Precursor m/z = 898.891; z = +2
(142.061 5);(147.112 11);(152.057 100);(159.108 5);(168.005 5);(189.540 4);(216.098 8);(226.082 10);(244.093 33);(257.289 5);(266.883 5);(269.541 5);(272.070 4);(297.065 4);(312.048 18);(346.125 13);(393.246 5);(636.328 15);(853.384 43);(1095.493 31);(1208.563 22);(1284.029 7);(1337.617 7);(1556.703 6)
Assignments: {"147.112": "y1 +K", "393.246": "y3 +FV", "636.328": "y6 +GAD", "853.384": "y8 +GC[+57.0215]", "1095.493": "y10 +NQ", "1208.563": "y11 +L", "1337.617": "y12 +E", "244.093": "b2 +NE", "226.082": "b2-H2O", "216.098": "a2", "346.125": "internal-ESE"}
Best candidate: NESEELNQGC[+57.0215]GADFVK 99%
Mods: carbamidomethylation on C10 | Bonds covered: 8 of 15 | Measured neutral mass: 1795.767 Da | Residues whose order the peaks leave open: N1-E2, S3-E4, N7-Q8, G9-C10, G11-D13, F14-V15

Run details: Taxonomy: Caenorhabditis elegans. Sample details: material: whole worm lysate, RNA bait pulldown; time: gravid adult; medium: NGM plates with E. coli HB101. The peptides come from proteins digested with trypsin. Run on Q Exactive. Where isotope peaks gave a fragment's charge, it was converted to its singly charged m/z.